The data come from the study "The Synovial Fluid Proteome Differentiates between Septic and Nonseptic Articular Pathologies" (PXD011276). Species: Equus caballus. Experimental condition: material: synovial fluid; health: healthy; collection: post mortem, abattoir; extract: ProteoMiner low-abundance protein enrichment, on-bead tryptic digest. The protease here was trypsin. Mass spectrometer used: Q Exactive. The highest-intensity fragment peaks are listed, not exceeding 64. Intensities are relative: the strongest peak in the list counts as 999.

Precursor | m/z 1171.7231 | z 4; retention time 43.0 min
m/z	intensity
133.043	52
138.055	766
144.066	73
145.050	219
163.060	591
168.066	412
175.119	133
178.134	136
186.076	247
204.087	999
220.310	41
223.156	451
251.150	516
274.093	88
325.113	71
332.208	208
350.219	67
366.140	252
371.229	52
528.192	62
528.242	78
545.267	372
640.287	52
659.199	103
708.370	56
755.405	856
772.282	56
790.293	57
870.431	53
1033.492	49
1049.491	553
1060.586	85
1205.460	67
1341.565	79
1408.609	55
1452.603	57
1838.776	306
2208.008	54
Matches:
* HLVC(cam)NGDRDC(cam)LDGSDEDDC(cam)EDVRAIEDDC(cam)SQYDPIPGSER (60%)
Identified fragments:
133.043	52	immonium C(cam)
138.055	766	none
144.066	73	none
145.050	219	none
163.060	591	none
168.066	412	none
175.119	133	y1
178.134	136	none
186.076	247	none
204.087	999	none
220.310	41	none
223.156	451	a2
251.150	516	b2
274.093	88	none
325.113	71	none
332.208	208	b3-H2O
350.219	67	b3
366.140	252	none
371.229	52	none
528.192	62	none
528.242	78	y5-NH3
545.267	372	y5
640.287	52	none
659.199	103	none
708.370	56	none
755.405	856	y7
772.282	56	none
790.293	57	none
870.431	53	y8
1033.492	49	y9
1049.491	553	none
1060.586	85	none
1205.460	67	none
1341.565	79	none
1408.609	55	y12
1452.603	57	none
1838.776	306	none
2208.008	54	none